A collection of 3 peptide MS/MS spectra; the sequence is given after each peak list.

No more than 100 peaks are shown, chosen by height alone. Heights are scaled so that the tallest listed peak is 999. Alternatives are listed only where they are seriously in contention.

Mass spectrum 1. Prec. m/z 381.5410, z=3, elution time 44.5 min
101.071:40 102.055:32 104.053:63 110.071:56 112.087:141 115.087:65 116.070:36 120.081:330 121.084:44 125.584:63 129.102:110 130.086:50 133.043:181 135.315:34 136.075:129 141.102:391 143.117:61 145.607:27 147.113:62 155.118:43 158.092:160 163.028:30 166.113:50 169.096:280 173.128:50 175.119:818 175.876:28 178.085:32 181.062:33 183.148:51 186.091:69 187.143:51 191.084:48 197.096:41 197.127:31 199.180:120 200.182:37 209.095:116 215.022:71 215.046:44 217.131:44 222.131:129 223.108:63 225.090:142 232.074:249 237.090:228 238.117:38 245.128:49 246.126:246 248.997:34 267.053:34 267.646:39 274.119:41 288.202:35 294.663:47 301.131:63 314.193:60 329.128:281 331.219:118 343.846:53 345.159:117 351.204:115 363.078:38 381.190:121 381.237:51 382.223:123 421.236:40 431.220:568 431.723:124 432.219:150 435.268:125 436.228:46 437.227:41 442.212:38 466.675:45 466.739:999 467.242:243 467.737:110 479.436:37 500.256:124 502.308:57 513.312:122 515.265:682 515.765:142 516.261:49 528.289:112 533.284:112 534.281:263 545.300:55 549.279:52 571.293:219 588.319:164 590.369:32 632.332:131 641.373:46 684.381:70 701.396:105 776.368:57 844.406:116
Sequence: IPAC(+57.02)IAGERR (99%)
Elemental formula: C47H83N17O14S; Calculated monoisotopic mass: 1141.6026 Da; Bond coverage: 7 of 9; Order not shown by the fragments: A6-E8
Fragment matches:
| m/z | ion |
|---|---|
| 466.739 | y8^2 |
| 175.119 | y1 |
| 515.265 | y9^2 |
| 431.220 | y7^2 |
| 141.102 | PA-CO internal |
| 329.128 | PAC(+57.02) internal |
| 169.096 | PA internal |
| 232.074 | AC(+57.02) internal |
| 246.126 | C(+57.02)I-CO internal |
| 467.242 | y8^2 isotope |
| 571.293 | y5-NH3 |
| 133.043 | imm(C(cam)) |
| 588.319 | y5 |
| 158.092 | y1-NH3 |
| 515.765 | y9^2 isotope |
| 112.087 | imm(R-NH3) |
| 500.256 | y4-NH3 |
| 431.723 | y7^2 isotope |
| 331.219 | y2 |
| 345.159 | AC(+57.02)I internal |
| 844.406 | y7-NH3 |
| 351.204 | y6^2 |
| 701.396 | y6 |
| 684.381 | y6-NH3 |
| 314.193 | y2-NH3 |
| 343.846 | y9^3 |
| 183.148 | a2 |
| 166.113 | y2^2 |
| 294.663 | y5^2 |
| 274.119 | C(+57.02)I internal |
| 442.212 | b4 |
| 102.055 | imm(E) |

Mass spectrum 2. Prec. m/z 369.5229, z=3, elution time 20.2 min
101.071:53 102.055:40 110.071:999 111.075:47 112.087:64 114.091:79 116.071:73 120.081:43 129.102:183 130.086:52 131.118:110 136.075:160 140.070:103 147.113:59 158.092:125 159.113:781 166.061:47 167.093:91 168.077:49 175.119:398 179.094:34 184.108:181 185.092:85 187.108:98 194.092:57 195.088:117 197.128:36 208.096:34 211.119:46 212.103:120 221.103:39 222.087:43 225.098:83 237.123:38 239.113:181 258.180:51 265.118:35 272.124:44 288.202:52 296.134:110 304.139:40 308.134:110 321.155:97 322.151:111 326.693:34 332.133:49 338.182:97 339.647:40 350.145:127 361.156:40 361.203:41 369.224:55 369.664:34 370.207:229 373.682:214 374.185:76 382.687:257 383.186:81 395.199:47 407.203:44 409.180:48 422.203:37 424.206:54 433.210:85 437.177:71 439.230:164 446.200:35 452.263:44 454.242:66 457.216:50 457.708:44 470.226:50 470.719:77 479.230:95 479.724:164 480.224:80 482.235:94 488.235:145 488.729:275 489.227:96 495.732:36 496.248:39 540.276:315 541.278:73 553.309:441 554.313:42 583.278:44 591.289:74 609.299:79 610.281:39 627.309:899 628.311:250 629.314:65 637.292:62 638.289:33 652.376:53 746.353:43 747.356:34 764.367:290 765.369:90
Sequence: IQTHSTTYR (99%)
Elemental formula: C47H75N15O16; Calculated monoisotopic mass: 1105.5516 Da; Bond coverage: 7 of 8; Order not shown by the fragments: I1-Q2
Fragment matches:
| m/z | ion |
|---|---|
| 110.071 | imm(H) |
| 627.309 | y5 |
| 175.119 | y1 |
| 540.276 | y4 |
| 764.367 | y6 |
| 488.729 | y8-NH3^2 |
| 382.687 | y6^2 |
| 628.311 | y5 isotope |
| 373.682 | y6-H2O^2 |
| 239.113 | TH internal |
| 439.230 | y3 |
| 136.075 | imm(Y) |
| 488.235 | y8-H2O^2 |
| 158.092 | y1-NH3 |
| 321.155 | y2-NH3 |
| 338.182 | y2 |
| 489.227 | y8-NH3^2 isotope |
| 765.369 | y6 isotope |
| 433.210 | y7^2 |
| 225.098 | HS internal |
| 383.186 | y6^2 isotope |
| 609.299 | y5-H2O |
| 374.185 | y6-H2O^2 isotope |
| 541.278 | y4 isotope |
| 629.314 | y5 2nd isotope |
| 112.087 | imm(R-NH3) |
| 424.206 | y7-H2O^2 |
| 101.071 | imm(Q) |
| 111.075 | imm(H) isotope |
| 211.119 | TH-CO internal |
| 746.353 | y6-H2O |
| 610.281 | y5-NH3 |
| 221.103 | TH-H2O internal |
| 237.123 | TY-CO internal |
| 422.203 | y3-NH3 |
| 265.118 | TY internal |
| 747.356 | y6-H2O isotope |

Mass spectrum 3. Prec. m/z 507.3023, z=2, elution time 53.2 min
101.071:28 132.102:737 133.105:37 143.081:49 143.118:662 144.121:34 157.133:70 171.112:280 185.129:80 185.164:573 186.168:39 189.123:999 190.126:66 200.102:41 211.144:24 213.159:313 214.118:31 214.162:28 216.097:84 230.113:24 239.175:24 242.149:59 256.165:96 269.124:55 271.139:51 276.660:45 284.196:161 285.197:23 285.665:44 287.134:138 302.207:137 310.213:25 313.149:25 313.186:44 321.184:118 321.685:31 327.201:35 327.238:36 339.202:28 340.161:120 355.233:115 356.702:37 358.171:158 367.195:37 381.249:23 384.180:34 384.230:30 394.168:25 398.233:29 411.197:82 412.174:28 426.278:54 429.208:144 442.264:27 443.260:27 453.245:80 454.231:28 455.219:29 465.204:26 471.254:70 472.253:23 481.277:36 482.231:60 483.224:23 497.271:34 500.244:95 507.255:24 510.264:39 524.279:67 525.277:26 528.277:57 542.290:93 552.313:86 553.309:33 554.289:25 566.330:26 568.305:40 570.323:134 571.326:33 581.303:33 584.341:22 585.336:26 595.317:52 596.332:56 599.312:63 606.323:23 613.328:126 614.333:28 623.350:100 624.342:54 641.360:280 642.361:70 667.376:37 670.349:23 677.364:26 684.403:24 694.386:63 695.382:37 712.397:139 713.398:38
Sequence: LVAASQAALGL (99%)
Elemental formula: C45H80N12O14; Calculated monoisotopic mass: 1012.5917 Da; Bond coverage: 9 of 10; Order not shown by the fragments: L1-V2
Fragment matches:
| m/z | ion |
|---|---|
| 189.123 | y2 |
| 132.102 | y1 |
| 185.164 | a2 |
| 213.159 | b2 |
| 171.112 | y2-H2O |
| 641.360 | b7 |
| 284.196 | b3 |
| 358.171 | AASQ internal |
| 712.397 | b8 |
| 287.134 | ASQ internal |
| 302.207 | y3 |
| 570.323 | b6 |
| 355.233 | b4 |
| 623.350 | b7-H2O |
| 256.165 | AAL internal |
| 552.313 | b6-H2O |
| 216.097 | SQ internal |
| 185.129 | AL internal |
| 157.133 | AL-CO internal |
| 642.361 | b7 isotope |
| 190.126 | y2 isotope |
| 694.386 | b8-H2O |
| 242.149 | VAA internal |
| 269.124 | ASQ-H2O internal |
| 271.139 | QAA internal |
| 143.081 | AA internal |
| 313.186 | AALG internal |
| 200.102 | QA internal |
| 186.168 | a2 isotope |
| 713.398 | b8 isotope |
| 133.105 | y1 isotope |
| 327.238 | a4 |
| 571.326 | b6 isotope |
| 214.162 | b2 isotope |
| 101.071 | imm(Q) |
| 442.264 | b5 |
| 684.403 | a8 |
| 230.113 | AAS internal |
| 285.197 | b3 isotope |

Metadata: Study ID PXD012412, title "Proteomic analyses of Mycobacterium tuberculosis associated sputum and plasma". Organisms in this study: Mycobacterium tuberculosis and Homo sapiens. Digest: trypsin. Measured on Q Exactive (HCD).